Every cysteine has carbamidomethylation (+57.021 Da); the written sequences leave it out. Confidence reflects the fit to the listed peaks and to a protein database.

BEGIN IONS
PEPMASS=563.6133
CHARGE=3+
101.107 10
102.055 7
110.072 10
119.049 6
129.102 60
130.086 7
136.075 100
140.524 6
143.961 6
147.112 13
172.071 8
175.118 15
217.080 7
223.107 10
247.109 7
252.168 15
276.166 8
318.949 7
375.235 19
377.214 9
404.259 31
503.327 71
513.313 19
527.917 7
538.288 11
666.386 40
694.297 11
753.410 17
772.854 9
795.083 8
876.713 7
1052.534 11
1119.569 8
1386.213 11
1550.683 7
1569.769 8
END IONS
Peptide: KSEYEGAGNSYVTRK
Estimated probability: 0.99
Error: +0.9 ppm; Bonds covered: 7 of 14; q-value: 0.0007; Protein match: Uncharacterized protein (DASC09_034320, A0AAV5QND3); Position in protein: 141-155; Neutral mass: 1687.818 Da; Residues whose order the peaks leave open: K1-E5, A7-N9, T13-R14
Ions assigned:
m/z 101.107: a(1)
m/z 102.055: imm E
m/z 129.102: y(1)-H2O
m/z 130.086: y(1)-NH3
m/z 136.075: imm Y
m/z 147.112: y(1)
m/z 172.071: internal-GN
m/z 217.080: internal-SE
m/z 252.168: y(4)²⁺
m/z 377.214: y(6)²⁺
m/z 404.259: y(3)
m/z 503.327: y(4)
m/z 666.386: y(5)
m/z 694.297: b(6)
m/z 1052.534: y(10)

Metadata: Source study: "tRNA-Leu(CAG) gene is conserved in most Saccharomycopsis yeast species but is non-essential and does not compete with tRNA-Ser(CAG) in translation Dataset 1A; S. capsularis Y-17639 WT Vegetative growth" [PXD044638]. Organism: Saccharomycopsis capsularis. The digesting enzyme was trypsin. MS instrument: Q Exactive. Multiply charged fragments may be listed at their singly charged m/z, since the data were charge-deconvoluted.